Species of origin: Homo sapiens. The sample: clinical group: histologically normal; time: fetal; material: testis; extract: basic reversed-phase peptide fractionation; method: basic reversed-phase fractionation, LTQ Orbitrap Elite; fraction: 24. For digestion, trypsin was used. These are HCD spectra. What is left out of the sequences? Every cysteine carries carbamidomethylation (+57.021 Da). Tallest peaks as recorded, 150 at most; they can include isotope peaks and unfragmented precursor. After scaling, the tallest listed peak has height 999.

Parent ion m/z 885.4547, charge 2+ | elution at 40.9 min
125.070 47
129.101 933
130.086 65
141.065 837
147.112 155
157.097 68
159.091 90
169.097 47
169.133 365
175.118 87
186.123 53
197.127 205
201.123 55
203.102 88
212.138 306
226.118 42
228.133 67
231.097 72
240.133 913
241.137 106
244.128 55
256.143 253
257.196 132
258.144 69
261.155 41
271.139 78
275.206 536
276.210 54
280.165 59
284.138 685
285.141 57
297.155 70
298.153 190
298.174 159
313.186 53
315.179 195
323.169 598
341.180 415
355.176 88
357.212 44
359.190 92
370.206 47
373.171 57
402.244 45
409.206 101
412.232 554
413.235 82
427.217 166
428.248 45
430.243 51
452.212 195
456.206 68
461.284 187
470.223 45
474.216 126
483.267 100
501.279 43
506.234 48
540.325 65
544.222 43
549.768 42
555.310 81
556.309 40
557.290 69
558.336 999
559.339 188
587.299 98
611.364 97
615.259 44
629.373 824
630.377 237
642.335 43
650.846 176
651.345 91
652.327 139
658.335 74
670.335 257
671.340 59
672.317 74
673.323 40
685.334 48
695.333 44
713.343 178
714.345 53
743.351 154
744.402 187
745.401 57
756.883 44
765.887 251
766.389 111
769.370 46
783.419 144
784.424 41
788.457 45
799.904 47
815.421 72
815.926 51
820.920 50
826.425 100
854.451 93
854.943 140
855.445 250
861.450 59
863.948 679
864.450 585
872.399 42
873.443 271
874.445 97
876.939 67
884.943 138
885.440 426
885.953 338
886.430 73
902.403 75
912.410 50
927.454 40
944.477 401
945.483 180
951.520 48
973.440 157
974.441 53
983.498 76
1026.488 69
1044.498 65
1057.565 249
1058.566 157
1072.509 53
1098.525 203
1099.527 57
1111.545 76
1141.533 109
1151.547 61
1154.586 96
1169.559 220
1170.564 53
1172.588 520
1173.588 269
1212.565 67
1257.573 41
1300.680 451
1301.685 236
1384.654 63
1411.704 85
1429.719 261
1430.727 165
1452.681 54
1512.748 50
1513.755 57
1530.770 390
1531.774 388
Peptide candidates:
1. [+43.0058]-PVTEKDLAEDAPWKK: 99%
Monoisotopic mass: 1768.8996 Da | Precursor mass error: -2.7 ppm | Intensity explained: 67% | Bond coverage: 14 of 14 | Protein: Filamin-B (FLNB, O75369) | Stretches of unproven order: none
Fragment matches: 129.101 y1-H2O | 130.086 y1-NH3 | 141.065 b1 | 147.112 y1 | 159.091 W immonium | 169.097 int. AP | 201.123 int. VT | 203.102 int. TE-CO | 212.138 a2 | 231.097 int. TE | 240.133 b2 | 241.137 b2 isotope | 244.128 int. KD | 256.143 int. PW-CO | 257.196 y2-H2O | 258.144 int. EK | 275.206 y2 | 276.210 y2 isotope | 284.138 int. PW | 285.141 int. PW isotope | 313.186 a3 | 315.179 int. WK | 323.169 b3-H2O | 341.180 b3 | 355.176 int. APW | 357.212 int. KDL | 359.190 int. TEK | 373.171 int. EKD | 412.232 int. PWK | 413.235 int. PWK isotope | 428.248 int. KDLA | 452.212 b4-H2O | 461.284 y3 | 470.223 b4 | 474.216 int. TEKD | 483.267 int. APWK | 540.325 y4-H2O | 558.336 y4 | 559.339 y4 isotope | 629.373 y5 | 630.377 y5 isotope | 642.335 y11-NH3++ | 650.846 y11++ | 651.345 y11++ isotope | 695.333 b6-H2O | 713.343 b6 | 714.345 b6 isotope | 744.402 y6 | 745.401 y6 isotope | 756.883 y13-H2O++ | 765.887 y13++ | 766.389 y13++ isotope | 815.421 y14++ | 815.926 y14++ isotope | 826.425 b7 | 873.443 y7 | 874.445 y7 isotope | 876.939 precursor-NH3++ | 927.454 y8-NH3 | 944.477 y8 | 945.483 y8 isotope | 1057.565 y9 | 1058.566 y9 isotope | 1141.533 b10 | 1154.586 y10-H2O | 1172.588 y10 | 1173.588 y10 isotope | 1212.565 b11 | 1300.680 y11 | 1301.685 y11 isotope | 1411.704 y12-H2O | 1429.719 y12 | 1430.727 y12 isotope | 1512.748 y13-H2O | 1513.755 y13-NH3 | 1530.770 y13 | 1531.774 y13 isotope